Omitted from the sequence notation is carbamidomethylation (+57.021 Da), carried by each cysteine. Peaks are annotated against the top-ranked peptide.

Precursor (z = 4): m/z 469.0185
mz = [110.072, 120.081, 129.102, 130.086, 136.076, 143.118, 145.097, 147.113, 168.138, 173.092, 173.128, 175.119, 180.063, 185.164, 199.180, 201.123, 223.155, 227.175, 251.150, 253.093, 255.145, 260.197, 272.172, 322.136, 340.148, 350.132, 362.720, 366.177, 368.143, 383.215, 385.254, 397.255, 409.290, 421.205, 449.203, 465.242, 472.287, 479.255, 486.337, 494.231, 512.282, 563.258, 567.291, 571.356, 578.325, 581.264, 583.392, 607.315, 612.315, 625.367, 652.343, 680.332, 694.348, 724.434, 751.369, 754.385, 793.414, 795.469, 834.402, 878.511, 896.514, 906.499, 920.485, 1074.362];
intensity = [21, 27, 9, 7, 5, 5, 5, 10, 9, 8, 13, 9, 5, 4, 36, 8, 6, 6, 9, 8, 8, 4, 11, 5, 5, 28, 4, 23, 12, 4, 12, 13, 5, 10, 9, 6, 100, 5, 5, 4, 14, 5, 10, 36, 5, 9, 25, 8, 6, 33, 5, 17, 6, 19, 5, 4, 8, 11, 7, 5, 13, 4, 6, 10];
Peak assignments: y1 +K = 147.113 | y2 +I = 260.197 | y3 +H = 397.255 | y4 +D = 512.282 | y5 +L = 625.367 | y6 +V = 724.434 | y6(2+) = 362.720 | y7 +A = 795.469 | y8 +T = 896.514 | b2 +LI = 227.175 | b8 = 906.499 | y1-H2O = 129.102 | y1-NH3 = 130.086 | y8-H2O = 878.511 | a2 = 199.180 | int. DLH = 366.177 | int. VLDH = 465.242 | Imm-H = 110.072
Suggested sequence: LIDLHTNVATAVLDHIK
Estimated confidence: near certain
Alternatives: none in contention
Mods: none
Calculated monoisotopic mass: 1872.0469 Da
Precursor error: -1.1 ppm
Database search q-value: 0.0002
Taxon: Danio rerio
Order not fixed by the main ion series: D3-V8

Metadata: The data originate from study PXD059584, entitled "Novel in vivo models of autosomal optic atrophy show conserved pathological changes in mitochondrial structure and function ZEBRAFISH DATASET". Origin (species): Danio rerio. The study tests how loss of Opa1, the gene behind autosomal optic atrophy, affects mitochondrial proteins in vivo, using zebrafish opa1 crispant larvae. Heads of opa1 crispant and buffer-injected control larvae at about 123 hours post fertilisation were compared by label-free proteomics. Conditions of this sample: material: larval heads. The protease used was trypsin. Which instrument? Q Exactive. Fragment peaks have been charge-reduced to 1+ wherever their charge could be determined.